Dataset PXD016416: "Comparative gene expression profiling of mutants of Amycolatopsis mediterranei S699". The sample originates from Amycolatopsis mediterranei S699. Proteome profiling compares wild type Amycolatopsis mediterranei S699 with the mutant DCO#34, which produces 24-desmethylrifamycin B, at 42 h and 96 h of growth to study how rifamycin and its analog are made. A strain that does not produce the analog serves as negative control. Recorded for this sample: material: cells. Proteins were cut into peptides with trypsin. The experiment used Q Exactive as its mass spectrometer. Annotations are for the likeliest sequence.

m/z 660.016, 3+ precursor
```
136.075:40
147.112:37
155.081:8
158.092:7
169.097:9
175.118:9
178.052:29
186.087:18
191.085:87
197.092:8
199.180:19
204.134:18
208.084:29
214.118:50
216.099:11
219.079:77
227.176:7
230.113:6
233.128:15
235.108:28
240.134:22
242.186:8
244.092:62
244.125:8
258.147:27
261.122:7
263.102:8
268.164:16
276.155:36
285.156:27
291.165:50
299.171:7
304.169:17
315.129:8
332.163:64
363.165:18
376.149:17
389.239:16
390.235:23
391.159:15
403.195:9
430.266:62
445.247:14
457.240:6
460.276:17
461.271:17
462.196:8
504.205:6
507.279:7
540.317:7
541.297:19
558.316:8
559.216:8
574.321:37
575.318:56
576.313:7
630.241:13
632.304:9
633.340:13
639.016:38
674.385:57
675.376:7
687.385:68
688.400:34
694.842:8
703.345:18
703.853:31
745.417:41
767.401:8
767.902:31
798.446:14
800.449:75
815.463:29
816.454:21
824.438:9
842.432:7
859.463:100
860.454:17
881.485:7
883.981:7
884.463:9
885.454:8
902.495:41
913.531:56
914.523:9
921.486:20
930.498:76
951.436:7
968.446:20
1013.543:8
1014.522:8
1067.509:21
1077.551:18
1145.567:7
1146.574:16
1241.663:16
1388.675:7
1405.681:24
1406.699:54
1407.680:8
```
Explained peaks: y1 (147.112) | y2 (276.155) | y3 (389.239) | y4 (460.276) | y5 (574.321) | y7 (815.463) | y8 (902.495) | y10 (1145.567) | y12 (1405.681) | y12++ (703.345) | y13++ (767.401) | b2 (219.079) | b3 (332.163) | b4 (445.247) | y2-H2O (258.147) | y7-NH3 (798.446) | y8-NH3 (885.454) | y12-NH3 (1388.675) | y12-NH3++ (694.842) | b2-CH4SO (155.081) | b3-CH4SO (268.164) | a2 (191.085) | a3 (304.169) | internal-LNA (299.171) | internal-PYD (376.149) | internal-QSQL (457.240) | internal-PYDQ (504.205) | immonium Y (136.075)
Candidates, best first:
1) M[Oxidation]ALIKPYDQSQLNAIEK (99%)
Matched intensity: 30% | Taxon: Amycolatopsis mediterranei | Neutral mass: 1977.026 Da
Likely also present: GADFANAVNAVSGK, charge 2, m/z 660.83; its peaks: y2 (204.134) | b3 (244.092) | y3 (291.165) | y4 (390.235) | b4 (391.159) | y5 (461.271) | b5 (462.196) | y6 (575.318) | y7 (674.385) | y8 (745.417) | y9 (859.463) | y10 (930.498)